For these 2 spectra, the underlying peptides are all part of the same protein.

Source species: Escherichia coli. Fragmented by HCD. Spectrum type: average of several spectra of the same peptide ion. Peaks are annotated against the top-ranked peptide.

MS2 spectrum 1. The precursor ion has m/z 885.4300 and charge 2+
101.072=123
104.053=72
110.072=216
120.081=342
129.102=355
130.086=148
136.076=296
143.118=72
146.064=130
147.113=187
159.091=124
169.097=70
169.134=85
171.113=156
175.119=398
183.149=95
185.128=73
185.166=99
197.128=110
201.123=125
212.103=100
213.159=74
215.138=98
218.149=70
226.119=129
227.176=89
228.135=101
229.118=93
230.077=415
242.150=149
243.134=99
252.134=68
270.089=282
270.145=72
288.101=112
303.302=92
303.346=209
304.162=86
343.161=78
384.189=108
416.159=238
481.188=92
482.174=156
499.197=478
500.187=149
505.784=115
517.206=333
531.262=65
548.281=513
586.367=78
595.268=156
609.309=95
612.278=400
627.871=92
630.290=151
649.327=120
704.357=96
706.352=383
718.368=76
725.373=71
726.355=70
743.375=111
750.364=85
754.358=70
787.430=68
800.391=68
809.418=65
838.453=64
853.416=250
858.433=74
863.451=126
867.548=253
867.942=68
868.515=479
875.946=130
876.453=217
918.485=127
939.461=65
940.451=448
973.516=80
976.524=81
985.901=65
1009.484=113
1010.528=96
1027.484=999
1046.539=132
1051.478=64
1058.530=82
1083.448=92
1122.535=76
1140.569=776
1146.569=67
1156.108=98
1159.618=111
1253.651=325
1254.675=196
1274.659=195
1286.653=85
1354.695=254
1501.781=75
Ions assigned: 175.119 (y1) | 304.162 (y2) | 548.281 (y4) | 649.327 (y5) | 706.352 (y6) | 853.416 (y7) | 940.451 (y8) | 1027.484 (y9) | 1140.569 (y10) | 1253.651 (y11) | 1354.695 (y12) | 288.101 (b2) | 416.159 (b3) | 517.206 (b4) | 630.290 (b5) | 743.375 (b6) | 270.089 (b2-18) | 499.197 (b4-18) | 612.278 (b5-18) | 726.355 (b6-17) | 146.064 (a1) | 197.128 (int. TL-18) | 201.123 (int. LS) | 215.138 (int. TL) | 227.176 (int. LL) | 101.072 (Q immonium) | 104.053 (M immonium) | 120.081 (F immonium) | 1254.675 (y11 iso1)
Candidate: (+42.01)-MNQTLLSSFGTPFER, probability 99%

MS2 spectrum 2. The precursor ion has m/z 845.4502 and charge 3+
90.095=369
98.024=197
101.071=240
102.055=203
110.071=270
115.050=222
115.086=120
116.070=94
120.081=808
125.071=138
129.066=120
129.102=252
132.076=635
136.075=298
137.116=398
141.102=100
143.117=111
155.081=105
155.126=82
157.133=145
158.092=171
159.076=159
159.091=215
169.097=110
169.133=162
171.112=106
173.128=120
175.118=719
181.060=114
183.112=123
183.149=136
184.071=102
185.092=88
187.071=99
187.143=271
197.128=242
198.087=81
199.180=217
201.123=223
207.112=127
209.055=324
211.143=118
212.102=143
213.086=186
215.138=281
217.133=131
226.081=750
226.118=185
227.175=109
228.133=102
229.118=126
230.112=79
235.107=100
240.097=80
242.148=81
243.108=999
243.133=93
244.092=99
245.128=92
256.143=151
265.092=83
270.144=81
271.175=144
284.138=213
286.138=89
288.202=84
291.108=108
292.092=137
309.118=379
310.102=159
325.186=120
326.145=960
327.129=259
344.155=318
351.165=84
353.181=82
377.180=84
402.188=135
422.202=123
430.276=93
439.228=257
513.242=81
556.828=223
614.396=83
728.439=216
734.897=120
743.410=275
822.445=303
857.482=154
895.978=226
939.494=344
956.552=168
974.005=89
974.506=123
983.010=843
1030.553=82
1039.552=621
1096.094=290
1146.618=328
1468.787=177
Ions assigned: 175.118 (y1) | 288.202 (y2) | 430.276 (y4) | 614.396 (y6) | 728.439 (y7) | 857.482 (y8) | 956.552 (y9) | 556.828 (y10^2+) | 743.410 (y13^2+) | 822.445 (y15^2+) | 895.978 (y16^2+) | 939.494 (y17^2+) | 983.010 (y18^2+) | 1039.552 (y19^2+) | 1096.094 (y20^2+) | 243.108 (b2) | 344.155 (b3) | 158.092 (y1-17) | 271.175 (y2-17) | 1468.787 (y13-17) | 734.897 (y13-17^2+) | 974.005 (y18-18^2+) | 974.506 (y18-17^2+) | 1030.553 (y19-18^2+) | 226.081 (b2-17) | 326.145 (b3-18) | 327.129 (b3-17) | 439.228 (b4-18) | 159.076 (int. GT) | 173.128 (int. LS-28) | 183.112 (int. LS-18) | 187.143 (int. TL-28) | 197.128 (int. TL-18) | 199.180 (int. LL-28) | 201.123 (int. LS) | 207.112 (int. SF-28) | 212.102 (int. QT-18) | 215.138 (int. TL) | 217.133 (int. PF-28) | 227.175 (int. LL) | 229.118 (int. VE) | 230.112 (int. QT) | 235.107 (int. SF) | 244.092 (int. EN) | 245.128 (int. PF) | 101.071 (Q immonium) | 102.055 (E immonium) | 120.081 (F immonium)
Candidate: NQTLLSSFGTPFERVENALAALR, probability 99%

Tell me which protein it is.
3,4-dihydroxy-2-butanone 4-phosphate synthase (ribB, P0A7J0).

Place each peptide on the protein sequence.
MNQTLLSSFGTPFER (1-15), NQTLLSSFGTPFERVENALAALR (2-24).

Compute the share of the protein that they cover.
Residue count: 24 covered of 217 total (11%).